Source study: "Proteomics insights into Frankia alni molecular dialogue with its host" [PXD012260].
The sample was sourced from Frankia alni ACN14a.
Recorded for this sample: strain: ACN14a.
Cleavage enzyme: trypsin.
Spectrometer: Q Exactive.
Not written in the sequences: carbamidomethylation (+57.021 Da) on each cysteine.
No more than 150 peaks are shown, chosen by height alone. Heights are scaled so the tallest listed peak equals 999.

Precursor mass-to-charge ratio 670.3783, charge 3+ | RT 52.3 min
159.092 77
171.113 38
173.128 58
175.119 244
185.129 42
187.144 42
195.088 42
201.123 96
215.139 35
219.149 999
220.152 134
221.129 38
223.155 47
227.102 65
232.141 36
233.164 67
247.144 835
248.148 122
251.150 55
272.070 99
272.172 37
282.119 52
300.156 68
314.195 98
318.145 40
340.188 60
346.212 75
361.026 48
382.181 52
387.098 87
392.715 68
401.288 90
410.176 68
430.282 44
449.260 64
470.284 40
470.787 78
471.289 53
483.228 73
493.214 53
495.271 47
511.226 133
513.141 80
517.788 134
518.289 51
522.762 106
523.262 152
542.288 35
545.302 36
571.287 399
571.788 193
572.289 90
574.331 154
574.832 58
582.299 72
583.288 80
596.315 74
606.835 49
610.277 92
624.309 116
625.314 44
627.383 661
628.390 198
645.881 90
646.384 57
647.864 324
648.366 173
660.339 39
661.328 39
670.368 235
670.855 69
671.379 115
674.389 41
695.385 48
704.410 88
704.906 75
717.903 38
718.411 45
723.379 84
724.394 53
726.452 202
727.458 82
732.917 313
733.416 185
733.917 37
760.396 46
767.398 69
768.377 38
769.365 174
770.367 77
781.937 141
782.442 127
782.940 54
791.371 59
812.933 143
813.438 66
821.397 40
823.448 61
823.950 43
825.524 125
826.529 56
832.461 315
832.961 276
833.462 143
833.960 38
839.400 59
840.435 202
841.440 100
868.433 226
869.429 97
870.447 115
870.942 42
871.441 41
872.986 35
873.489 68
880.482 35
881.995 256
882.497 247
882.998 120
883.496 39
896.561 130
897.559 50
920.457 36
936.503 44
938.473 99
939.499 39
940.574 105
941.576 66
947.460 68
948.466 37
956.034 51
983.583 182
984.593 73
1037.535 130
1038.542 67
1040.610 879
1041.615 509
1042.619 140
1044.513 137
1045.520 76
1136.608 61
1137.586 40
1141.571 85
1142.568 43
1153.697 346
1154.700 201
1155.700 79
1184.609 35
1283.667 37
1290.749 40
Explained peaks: 175.119 = y1 +R; 401.288 = y3 +LL; 627.383 = y5 +PE; 314.195 = y5++; 726.452 = y6 +V; 825.524 = y7 +V; 896.561 = y8 +A; 983.583 = y9 +S; 1040.610 = y10 +G; 1153.697 = y11 +I; 1290.749 = y12 +H; 645.881 = y12++; 674.389 = y13++ +G; 717.903 = y14++ +S; 781.937 = y16++ +GA; 832.461 = y17++ +T; 881.995 = y18++ +V; 247.144 = b2 +VF; 346.212 = b3 +V; 1184.609 = b13; 1283.667 = b14 +V; 823.448 = y17-H2O++; 872.986 = y18-H2O++; 873.489 = y18-NH3++; 219.149 = a2; 171.113 = int IG; 173.128 = int VT-CO; 195.088 = int GH; 201.123 = int VT; 223.155 = int HI-CO; 227.102 = int PE; 251.150 = int HI; 282.119 = int SGH; 340.188 = int PEL; 220.152 = a2 isotope; 248.148 = b2 isotope; 628.390 = y5 isotope; 646.384 = y12++ isotope; 718.411 = y14++ isotope; 727.458 = y6 isotope; 782.442 = y16++ isotope; 782.940 = y16++ 2nd isotope; 823.950 = y17-H2O++ isotope; 826.529 = y7 isotope; 832.961 = y17++ isotope; 833.462 = y17++ 2nd isotope; 833.960 = y17++ 3rd isotope; 882.497 = y18++ isotope; 882.998 = y18++ 2nd isotope; 883.496 = y18++ 3rd isotope; 897.559 = y8 isotope; 984.593 = y9 isotope; 1041.615 = y10 isotope; 1042.619 = y10 2nd isotope; 1154.700 = y11 isotope; 1155.700 = y11 2nd isotope
ID: VFVTGASGHIGSAVVPELLR (prob. 0.99)
Mods: none
Cleavages seen: 15 of 19
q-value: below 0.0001
From protein: Oxidoreductase (FRAAL2257, Q0RNI2)
Position in protein: 13-32
Neutral mass: 2008.113 Da
Residues the ladder does not order: V1-F2, G5-A6, P16-E17